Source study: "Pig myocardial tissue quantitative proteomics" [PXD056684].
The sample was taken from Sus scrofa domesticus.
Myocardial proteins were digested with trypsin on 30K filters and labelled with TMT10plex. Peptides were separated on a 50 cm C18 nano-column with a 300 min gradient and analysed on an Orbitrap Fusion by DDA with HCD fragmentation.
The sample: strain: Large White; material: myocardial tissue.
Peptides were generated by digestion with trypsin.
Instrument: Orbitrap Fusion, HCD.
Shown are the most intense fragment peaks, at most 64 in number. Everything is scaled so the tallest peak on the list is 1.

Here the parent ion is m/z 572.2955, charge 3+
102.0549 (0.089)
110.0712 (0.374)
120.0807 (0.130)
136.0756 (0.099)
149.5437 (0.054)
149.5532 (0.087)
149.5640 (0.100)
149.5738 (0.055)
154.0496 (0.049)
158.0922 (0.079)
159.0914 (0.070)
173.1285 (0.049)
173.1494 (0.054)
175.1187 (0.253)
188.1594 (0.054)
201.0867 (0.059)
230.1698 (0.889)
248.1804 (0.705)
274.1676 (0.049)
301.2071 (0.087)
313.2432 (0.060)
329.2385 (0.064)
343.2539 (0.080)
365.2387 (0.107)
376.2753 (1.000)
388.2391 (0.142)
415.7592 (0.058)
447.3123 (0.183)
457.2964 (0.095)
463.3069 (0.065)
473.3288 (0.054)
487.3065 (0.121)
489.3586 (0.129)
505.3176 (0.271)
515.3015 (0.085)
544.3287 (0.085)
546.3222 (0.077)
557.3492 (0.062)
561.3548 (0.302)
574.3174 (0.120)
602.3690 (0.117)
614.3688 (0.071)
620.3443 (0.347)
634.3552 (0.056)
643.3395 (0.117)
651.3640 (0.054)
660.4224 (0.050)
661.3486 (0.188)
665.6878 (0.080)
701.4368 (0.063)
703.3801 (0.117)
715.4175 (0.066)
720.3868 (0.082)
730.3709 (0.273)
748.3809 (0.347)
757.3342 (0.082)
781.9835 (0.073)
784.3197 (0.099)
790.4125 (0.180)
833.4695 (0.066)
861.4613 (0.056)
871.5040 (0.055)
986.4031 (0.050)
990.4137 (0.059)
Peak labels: 102.0549 -> Imm-E, 159.0914 -> Imm-W, 230.1698 -> whole tag, 301.2071 -> b1, 376.2753 -> y1, 388.2391 -> b2, 487.3065 -> y2-H2O, 505.3176 -> y2, 546.3222 -> a3, 574.3174 -> b3, 620.3443 -> y3, 643.3395 -> b4-H2O, 661.3486 -> b4, 703.3801 -> y4-CH4SO, 720.3868 -> a5, 730.3709 -> b5-H2O, 748.3809 -> b5, 790.4125 -> y5-CH4SO, 833.4695 -> a6, 861.4613 -> b6
Proposed peptide: [+229.1629]-ASWSSLSM[+15.9949]DEK[+229.1629]
Posterior probability: 0.99
Mods: a TMT 6/10/11-plex tag on the N-terminus, oxidation on M8 and a TMT 6/10/11-plex tag on K11
Formula: C68[13C]8H121N15[15N]2O25S
Matched intensity: 50%
Bond coverage: 9 of 10
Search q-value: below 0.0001
Measured neutral mass: 1713.865 Da
Order not shown by the fragments: S7-M8